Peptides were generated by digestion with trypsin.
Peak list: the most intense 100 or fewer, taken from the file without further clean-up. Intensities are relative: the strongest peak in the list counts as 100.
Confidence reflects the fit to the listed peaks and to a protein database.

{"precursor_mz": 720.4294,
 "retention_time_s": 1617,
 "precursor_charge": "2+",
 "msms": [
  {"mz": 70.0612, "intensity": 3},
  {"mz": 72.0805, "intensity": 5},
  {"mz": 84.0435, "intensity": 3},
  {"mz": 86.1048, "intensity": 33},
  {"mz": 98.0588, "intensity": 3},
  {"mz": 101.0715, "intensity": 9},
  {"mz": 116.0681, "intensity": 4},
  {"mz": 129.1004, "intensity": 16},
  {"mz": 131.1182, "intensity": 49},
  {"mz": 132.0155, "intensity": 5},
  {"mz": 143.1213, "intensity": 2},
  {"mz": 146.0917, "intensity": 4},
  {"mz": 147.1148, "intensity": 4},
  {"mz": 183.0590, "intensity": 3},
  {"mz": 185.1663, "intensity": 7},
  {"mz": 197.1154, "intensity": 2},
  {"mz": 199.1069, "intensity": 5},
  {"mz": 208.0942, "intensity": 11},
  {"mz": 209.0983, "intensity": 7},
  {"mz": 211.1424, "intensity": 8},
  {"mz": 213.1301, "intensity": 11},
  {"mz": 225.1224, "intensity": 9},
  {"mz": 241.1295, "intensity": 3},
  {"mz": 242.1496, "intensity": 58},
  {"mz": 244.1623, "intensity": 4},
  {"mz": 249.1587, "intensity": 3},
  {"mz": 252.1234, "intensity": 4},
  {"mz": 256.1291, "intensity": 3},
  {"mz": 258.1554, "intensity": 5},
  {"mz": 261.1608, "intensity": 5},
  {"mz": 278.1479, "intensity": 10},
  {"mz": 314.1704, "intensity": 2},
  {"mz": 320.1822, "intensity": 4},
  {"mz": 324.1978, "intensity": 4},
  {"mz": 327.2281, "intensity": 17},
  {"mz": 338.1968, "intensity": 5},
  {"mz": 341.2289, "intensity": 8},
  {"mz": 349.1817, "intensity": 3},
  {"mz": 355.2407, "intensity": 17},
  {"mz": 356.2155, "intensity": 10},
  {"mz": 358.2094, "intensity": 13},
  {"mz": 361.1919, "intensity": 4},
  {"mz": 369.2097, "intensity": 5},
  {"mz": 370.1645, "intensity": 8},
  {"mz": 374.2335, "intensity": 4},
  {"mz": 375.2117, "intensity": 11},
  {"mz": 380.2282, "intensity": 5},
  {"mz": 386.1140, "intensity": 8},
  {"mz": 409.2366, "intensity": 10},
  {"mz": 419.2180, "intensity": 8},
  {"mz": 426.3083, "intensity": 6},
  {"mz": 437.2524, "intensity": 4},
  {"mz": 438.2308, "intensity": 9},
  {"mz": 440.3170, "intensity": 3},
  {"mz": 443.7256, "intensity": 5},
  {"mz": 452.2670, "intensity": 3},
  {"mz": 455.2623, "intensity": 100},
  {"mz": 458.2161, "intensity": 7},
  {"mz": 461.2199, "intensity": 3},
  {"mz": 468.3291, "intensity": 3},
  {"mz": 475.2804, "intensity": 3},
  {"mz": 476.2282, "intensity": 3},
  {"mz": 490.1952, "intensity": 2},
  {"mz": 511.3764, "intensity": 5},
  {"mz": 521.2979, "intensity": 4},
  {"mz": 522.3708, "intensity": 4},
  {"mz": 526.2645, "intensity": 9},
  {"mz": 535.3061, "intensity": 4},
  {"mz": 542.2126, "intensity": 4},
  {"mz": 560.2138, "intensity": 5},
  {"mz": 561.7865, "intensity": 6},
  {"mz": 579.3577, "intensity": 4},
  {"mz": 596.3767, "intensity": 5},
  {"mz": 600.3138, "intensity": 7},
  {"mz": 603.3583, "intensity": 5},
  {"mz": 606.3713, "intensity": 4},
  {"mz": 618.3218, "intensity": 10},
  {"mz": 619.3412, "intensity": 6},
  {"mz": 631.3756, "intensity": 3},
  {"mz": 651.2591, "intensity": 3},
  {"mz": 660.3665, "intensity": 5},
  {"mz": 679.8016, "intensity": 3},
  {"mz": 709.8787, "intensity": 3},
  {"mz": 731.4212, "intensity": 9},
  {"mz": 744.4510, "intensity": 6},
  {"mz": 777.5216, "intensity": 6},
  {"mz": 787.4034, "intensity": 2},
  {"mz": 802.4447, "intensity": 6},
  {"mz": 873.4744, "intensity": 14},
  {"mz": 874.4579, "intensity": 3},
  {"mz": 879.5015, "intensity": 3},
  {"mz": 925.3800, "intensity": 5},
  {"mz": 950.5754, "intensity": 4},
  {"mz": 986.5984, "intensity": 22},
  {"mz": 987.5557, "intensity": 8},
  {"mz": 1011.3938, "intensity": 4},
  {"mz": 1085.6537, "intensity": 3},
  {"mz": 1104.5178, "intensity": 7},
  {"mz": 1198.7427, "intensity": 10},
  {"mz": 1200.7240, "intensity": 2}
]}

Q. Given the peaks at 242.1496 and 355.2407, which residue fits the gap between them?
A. The gap is 113.0911, which matches leucine or isoleucine (L/I), residue mass 113.0841.

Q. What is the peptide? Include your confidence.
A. LQLVLAALYPPNK
Confidence: 99%

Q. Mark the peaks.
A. 147.1148 [y1+]; 261.1608 [y2+]; 358.2094 [y3+]; 455.2623 [y4+]; 618.3218 [y5+]; 731.4212 [y6+]; 802.4447 [y7+]; 873.4744 [y8+]; 437.2524 [y8++]; 986.5984 [y9+]; 1085.6537 [y10+]; 1198.7427 [y11+]; 242.1496 [b2+]; 355.2407 [b3+]; 438.2308 [y4-NH3+]; 225.1224 [b2-NH3+]; 338.1968 [b3-NH3+]; 327.2281 [a3+]; 341.2289 [int(QLV)]; 72.0805 [imm(V)]; 84.0435 [imm(Q-NH3)]; 101.0715 [imm(Q)]

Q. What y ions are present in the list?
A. y1, y2, y3, y4, y5, y6, y7, y8, y9, y10 and y11.

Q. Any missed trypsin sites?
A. No, none.

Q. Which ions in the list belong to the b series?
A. b2 and b3.